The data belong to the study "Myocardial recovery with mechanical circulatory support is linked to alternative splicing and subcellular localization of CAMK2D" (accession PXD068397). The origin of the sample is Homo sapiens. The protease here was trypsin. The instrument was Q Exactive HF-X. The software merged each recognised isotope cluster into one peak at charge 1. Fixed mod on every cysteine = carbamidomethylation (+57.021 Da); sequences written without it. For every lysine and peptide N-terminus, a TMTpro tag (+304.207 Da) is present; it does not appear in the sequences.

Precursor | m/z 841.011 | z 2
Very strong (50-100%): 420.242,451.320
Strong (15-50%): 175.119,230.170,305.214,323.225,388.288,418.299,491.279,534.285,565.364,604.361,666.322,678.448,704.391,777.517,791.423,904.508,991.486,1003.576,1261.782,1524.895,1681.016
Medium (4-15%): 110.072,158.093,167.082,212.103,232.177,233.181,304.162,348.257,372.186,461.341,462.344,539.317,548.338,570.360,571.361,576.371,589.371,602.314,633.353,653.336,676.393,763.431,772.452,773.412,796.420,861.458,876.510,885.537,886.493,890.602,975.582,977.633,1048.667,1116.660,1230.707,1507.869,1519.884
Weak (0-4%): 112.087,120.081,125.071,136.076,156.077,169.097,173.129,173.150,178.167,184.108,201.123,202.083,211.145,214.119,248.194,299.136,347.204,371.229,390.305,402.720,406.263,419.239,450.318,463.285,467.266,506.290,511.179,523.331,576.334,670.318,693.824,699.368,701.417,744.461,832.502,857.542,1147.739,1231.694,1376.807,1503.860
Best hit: N(+0.98)NVASLVINK (0.99)
Monoisotopic mass: 1680.0067 Da | Bond coverage: 9 of 9 | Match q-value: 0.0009 | Protein match: Titin (TTN, Q8WZ42) | Residues: 7999-8008 | Species: Homo sapiens | Stretches of unproven order: none
Marked peaks: 420.242 b1+; 451.320 y1+; 1003.576 b7+; 565.364 y2+; 305.214 whole tag; 678.448 y3+; 904.508 b6+; 1681.016 p+; 791.423 b5+; 704.391 b4+; 1261.782 y9+; 534.285 b2+; 777.517 y4+; 633.353 b3+; 886.493 b6-H2O+; 1116.660 b8+; 773.412 b5-H2O+; 1048.667 y7+; 876.510 a6+; 977.633 y6+; 890.602 y5+; 676.393 a4+; 975.582 a7+; 372.186 int. NVAS; 548.338 y2-NH3+; 763.431 a5+; 1230.707 b9+; 173.129 int. SL-CO; 201.123 int. SL; 1147.739 y8+; 506.290 a2+; 832.502 p-NH3++; 371.229 int. VASL; 214.119 int. NV